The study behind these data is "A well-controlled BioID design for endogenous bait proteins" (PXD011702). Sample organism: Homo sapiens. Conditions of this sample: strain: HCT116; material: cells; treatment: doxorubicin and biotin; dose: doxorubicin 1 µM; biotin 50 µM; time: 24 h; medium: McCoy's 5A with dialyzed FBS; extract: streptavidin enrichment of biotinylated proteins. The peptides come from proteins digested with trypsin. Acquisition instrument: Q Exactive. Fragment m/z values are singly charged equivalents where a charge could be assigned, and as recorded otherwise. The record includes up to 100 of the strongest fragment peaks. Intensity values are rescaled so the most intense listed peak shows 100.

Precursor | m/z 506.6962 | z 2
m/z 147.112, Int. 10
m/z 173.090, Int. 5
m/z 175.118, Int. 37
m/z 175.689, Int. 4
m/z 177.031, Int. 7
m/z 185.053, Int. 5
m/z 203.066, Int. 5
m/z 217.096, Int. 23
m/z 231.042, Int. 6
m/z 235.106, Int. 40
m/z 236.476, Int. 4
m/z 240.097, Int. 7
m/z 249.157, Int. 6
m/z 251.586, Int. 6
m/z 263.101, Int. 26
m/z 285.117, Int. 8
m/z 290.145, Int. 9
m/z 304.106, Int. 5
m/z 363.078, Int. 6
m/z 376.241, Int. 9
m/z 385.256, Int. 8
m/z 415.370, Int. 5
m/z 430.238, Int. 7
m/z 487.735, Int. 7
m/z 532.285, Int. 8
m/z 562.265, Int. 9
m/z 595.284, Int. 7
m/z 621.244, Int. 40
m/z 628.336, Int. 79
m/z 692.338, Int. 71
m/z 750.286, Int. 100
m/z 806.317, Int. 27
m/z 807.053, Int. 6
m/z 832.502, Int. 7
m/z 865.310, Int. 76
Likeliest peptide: FDEDSEDR, 99%
Modifications: none
Precursor mass error: -0.3 ppm
Backbone bonds with an ion: 5 of 7
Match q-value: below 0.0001
Source protein: Septin-9 (SEPTIN9, Q9UHD8)
Precursor neutral mass: 1011.378 Da
Cleavage: one end was not made by the enzyme
Marked peaks: 175.118 -> y(1), 185.053 -> DS-H2O internal, 203.066 -> DS internal, 235.106 -> a(2), 263.101 -> b(2), 290.145 -> y(2), 621.244 -> y(5), 750.286 -> y(6), 865.310 -> y(7)